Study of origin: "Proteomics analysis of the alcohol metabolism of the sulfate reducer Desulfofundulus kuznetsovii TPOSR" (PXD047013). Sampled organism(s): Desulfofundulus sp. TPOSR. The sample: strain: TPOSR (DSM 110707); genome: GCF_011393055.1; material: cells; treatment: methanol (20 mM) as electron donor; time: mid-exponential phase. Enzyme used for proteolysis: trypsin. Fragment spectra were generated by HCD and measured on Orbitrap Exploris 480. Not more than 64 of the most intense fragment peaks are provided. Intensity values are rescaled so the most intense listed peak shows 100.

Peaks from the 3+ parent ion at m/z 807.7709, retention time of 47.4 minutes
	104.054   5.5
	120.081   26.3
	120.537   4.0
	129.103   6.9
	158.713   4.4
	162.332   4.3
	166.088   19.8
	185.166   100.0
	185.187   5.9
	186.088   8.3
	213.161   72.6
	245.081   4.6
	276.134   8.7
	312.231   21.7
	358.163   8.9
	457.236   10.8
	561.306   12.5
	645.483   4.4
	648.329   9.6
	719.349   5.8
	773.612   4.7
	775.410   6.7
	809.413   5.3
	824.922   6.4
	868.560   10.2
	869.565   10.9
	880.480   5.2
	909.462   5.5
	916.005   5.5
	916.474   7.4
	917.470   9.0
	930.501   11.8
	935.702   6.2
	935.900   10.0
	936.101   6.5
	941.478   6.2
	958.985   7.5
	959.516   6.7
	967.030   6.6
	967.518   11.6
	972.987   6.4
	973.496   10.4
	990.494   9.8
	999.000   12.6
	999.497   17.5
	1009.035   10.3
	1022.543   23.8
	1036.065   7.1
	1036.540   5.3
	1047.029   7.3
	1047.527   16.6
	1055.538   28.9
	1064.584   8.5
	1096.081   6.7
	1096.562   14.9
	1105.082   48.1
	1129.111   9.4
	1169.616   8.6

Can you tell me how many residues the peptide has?
21 residues in total.

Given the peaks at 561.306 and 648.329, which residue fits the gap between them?
Subtraction gives 87.023, which matches the residue mass of serine (S) (87.032).

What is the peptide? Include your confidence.
VIVLDEIQNLDHRLDSPLGQF
Confidence in the match: very high, 99%

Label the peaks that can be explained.
185.17 is a2, 213.16 is b2, 1105.08 is y19^2, 1055.54 is y18^2, 120.08 is imm F, 312.23 is b3, 166.09 is y1, 999.50 is y17^2 isotope, 1047.53 is y18-NH3^2 isotope, 1096.56 is y19-NH3^2, 999.00 is y17^2, 561.31 is y5, 457.24 is int. VLDE, 990.49 is y17-NH3^2, 648.33 is y6, 358.16 is int. LDE, 276.13 is y2-H2O, 1169.62 is y10, 1064.58 is b19^2, 186.09 is int. GQ, 1047.03 is y18-NH3^2, 1036.07 is b18^2, 1096.08 is y19-H2O^2, 941.48 is y16^2

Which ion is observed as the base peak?
At m/z 185.166 the ion is a2, which denotes the first 2 residues (VI), charge 1+, minus CO.

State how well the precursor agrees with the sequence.
Against the calculated m/z of 807.7639, the error is +8.6 ppm.